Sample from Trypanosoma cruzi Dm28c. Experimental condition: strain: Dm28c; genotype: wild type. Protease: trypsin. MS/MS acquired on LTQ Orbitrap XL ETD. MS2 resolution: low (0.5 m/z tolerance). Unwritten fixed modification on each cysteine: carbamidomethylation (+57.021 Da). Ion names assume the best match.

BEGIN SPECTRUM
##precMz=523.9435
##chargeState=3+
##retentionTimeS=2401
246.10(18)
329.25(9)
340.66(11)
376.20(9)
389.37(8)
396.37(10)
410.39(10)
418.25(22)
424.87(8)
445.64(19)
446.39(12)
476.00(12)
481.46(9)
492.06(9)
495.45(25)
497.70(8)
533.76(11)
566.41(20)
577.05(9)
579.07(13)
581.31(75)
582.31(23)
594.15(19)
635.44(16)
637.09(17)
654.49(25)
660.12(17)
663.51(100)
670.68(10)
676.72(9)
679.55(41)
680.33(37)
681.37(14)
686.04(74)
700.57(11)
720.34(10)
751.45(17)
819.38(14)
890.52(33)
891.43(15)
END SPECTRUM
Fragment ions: 340.66: y(6)^2, 376.20: y(7)^2, 410.39: b(7)^2 or y(11)^3, 418.25: y(4), 495.45: b(9)^2, 577.05: b(10)^2, 581.31: y(5), 582.31: y(5) M+1, 679.55: y(12)^2, 680.33: y(6), 681.37: y(6) M+1, 751.45: y(7), 819.38: b(7), 890.52: b(8), 891.43: b(8) M+1
Sequence: VLEKDYAAVYAAEK
Match probability: 90%
Theoretical neutral mass: 1568.8086 Da
Error: +0.0 ppm
Intensity explained: 43%
Bonds covered: 5 of 13
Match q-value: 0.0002
Neutral mass: 1568.809 Da
Residues the ladder does not order: V1-L2, E3-A7, A11-K14